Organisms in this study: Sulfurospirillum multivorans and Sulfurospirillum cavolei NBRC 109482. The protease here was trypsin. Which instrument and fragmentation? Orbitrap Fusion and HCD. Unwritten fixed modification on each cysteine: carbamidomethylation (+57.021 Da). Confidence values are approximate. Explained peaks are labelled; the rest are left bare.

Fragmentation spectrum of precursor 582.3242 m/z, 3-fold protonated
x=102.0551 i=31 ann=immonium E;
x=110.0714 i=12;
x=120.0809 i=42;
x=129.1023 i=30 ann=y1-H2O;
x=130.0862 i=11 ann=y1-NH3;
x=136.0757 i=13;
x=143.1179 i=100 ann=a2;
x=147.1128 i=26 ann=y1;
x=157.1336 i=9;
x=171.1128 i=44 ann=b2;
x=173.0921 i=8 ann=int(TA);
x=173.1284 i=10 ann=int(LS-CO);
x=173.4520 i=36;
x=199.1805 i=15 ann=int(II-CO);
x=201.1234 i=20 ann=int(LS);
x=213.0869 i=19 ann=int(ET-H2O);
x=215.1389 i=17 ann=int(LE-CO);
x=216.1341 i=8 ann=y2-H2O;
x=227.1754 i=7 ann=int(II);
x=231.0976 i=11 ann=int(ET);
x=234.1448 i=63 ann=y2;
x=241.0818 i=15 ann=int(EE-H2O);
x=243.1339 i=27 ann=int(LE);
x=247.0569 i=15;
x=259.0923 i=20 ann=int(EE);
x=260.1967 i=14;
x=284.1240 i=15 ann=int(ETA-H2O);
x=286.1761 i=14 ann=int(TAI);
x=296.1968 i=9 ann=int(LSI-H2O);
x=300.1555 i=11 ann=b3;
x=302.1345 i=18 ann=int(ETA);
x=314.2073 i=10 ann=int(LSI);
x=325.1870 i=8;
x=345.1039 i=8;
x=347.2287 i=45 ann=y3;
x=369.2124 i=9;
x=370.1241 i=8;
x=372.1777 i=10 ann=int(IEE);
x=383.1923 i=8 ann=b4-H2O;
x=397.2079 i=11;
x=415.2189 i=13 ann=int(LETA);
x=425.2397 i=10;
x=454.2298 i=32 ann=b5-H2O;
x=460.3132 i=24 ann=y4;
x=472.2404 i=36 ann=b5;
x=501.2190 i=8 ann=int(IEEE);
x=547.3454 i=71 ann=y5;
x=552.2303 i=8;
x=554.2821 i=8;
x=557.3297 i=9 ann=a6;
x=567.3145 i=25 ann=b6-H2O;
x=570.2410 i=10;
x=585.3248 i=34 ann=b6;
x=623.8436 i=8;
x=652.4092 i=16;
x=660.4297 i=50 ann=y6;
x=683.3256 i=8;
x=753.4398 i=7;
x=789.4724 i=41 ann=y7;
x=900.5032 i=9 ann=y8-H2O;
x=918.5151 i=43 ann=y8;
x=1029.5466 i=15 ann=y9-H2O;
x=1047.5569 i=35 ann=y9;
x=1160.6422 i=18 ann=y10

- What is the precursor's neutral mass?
  Taking the proton mass 1.00728 off the m/z and then multiplying by 3 gives 1743.951 Da.

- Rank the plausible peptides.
  GLETAIIEEELSIISK 0.99